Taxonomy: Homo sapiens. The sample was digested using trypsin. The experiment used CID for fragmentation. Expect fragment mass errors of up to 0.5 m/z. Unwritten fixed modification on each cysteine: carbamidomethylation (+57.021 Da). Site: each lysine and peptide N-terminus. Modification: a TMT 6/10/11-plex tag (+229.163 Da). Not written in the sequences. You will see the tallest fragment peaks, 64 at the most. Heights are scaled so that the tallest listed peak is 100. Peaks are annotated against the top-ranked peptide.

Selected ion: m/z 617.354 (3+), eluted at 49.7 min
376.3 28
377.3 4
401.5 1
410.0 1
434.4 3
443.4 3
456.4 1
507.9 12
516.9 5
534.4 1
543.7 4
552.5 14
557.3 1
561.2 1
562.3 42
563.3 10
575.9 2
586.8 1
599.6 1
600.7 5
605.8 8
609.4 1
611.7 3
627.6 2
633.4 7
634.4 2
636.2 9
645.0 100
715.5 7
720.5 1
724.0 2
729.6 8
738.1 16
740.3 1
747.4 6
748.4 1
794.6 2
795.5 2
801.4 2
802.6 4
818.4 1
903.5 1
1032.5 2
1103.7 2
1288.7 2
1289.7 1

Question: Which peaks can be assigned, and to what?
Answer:
- 376.3: y1
- 562.3: y2
- 633.4: y3
- 747.4: y4
- 802.6: b6
- 903.5: b7
- 1032.5: b8
- 516.9: b8++
- 552.5: b9++
- 1288.7: b11
- 645.0: b11++
- 738.1: b12++
- 443.4: b7-H2O++
- 507.9: b8-H2O++
- 611.7: prec-H2O+++
- 377.3: y1 isotope
- 563.3: y2 isotope
- 634.4: y3 isotope
- 748.4: y4 isotope
- 1289.7: b11 isotope

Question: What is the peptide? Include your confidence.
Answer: LLTSGTTEANAWK (firm, 99%)